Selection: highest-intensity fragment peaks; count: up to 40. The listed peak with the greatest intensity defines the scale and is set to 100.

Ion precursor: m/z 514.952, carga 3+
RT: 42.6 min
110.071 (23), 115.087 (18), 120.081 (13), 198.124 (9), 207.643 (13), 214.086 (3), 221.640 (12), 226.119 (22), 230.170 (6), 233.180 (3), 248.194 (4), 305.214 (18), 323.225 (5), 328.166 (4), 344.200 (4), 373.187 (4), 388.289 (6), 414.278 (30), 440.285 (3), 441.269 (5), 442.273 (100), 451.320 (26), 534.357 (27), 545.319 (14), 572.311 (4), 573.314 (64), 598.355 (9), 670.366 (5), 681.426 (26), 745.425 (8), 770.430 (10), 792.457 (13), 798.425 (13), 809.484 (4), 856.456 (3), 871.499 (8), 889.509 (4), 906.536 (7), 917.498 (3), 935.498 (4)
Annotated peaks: 451.32 y(1) | 598.36 y(2) | 745.43 y(3) | 442.27 b(1) | 221.64 b(1)(2+) | 573.31 b(2) | 670.37 b(3) | 798.43 b(4) | 534.36 y(2)-64 | 681.43 y(3)-64 | 809.48 y(4)-64 | 856.46 y(4)-17 | 906.54 y(5)-64 | 414.28 a(1) | 545.32 a(2) | 770.43 a(4) | 198.12 int(PQ-28) | 226.12 int(PQ) | 373.19 int(PQF) | 110.07 immonium H | 120.08 immonium F | 305.21 cleaved tag
Ranked matches:
#1 (tmtpro)-HMPQFM(ox)K(tmtpro), probability 99%
PTMs: a TMTpro tag on the N-terminus, oxidation on M6 and a TMTpro tag on K7
Formula: C57[13C]14H113N13[15N]4O16S2
Calculated monoisotopic mass: 1541.8344 Da
Share of listed intensity explained: 80%
Backbone bonds with an ion: 6 of 6
Protein: Oligoribonuclease, mitochondrial (Rexo2, Q5U1X1)
Location: 154-160
Species: Rattus norvegicus
Observed mass: 1541.834 Da
Residues whose order the peaks leave open: none

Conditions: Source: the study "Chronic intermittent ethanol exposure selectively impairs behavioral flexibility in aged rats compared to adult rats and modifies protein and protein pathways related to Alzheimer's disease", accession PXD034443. The sample was sourced from Rattus norvegicus. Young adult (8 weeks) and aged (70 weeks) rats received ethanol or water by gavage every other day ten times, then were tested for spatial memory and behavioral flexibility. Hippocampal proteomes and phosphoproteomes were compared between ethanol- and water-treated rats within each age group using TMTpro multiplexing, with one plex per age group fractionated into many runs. Recorded for this sample: material: hippocampus; time: young adult (8 weeks old at start); tmt mix: ethanol gavage and water gavage rats; fraction: 13. The enzyme used for digestion was trypsin. Mass spectrometer used: Q Exactive HF.